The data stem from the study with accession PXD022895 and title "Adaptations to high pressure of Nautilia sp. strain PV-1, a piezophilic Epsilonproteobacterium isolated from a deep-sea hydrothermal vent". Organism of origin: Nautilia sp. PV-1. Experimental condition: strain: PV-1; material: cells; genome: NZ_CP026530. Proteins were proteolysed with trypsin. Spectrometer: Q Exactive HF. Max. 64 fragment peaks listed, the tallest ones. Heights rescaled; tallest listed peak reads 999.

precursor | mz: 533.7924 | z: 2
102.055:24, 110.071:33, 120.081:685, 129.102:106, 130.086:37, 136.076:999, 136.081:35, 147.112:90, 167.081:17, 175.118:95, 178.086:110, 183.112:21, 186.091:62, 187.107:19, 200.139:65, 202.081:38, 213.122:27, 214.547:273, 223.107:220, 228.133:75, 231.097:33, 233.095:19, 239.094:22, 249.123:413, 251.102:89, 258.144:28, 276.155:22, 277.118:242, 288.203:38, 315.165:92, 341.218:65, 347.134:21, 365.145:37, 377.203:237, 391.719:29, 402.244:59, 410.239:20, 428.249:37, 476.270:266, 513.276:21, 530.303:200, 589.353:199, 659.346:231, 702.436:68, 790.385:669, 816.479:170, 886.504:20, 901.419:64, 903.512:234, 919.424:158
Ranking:
1) YSNLIVTEK [99%]
Mods: none
Formula: C48H79N11O16
Theoretical neutral mass: 1065.5706 Da
Precursor error: -0.4 ppm
Explained intensity: 48%
Bond coverage: 8 of 8
From protein: Isoleucine--tRNA ligase (ileS, B9L8Z9)
Position in protein: 354-362
Observed mass: 1065.570 Da
Stretches of unproven order: none
Identified fragments:
* 136.076 = immonium Y
* 476.270 = y_4
* 377.203 = y_3
* 903.512 = y_8
* 223.107 = a_2
* 589.353 = y_5
* 816.479 = y_7
* 129.102 = y_1-H2O
* 315.165 = int(SNL)
* 147.112 = y_1
* 251.102 = b_2
* 228.133 = int(NL)
* 702.436 = y_6
* 341.218 = int(NLI)
* 200.139 = int(NL-CO)
* 202.081 = int(SN)
* 428.249 = int(SNLI)
* 130.086 = y_1-NH3
* 365.145 = b_3
* 231.097 = int(TE)
* 258.144 = y_2-H2O
* 102.055 = immonium E
* 276.155 = y_2
* 347.134 = b_3-H2O
* 233.095 = b_2-H2O
Likely co-fragmented peptide: FEMEQNLR (2+, m/z 533.75): y_1 175.118, b_2 277.118, y_2 288.203, y_3 402.244, y_4 530.303, y_5 659.346, y_6 790.385, y_7 919.424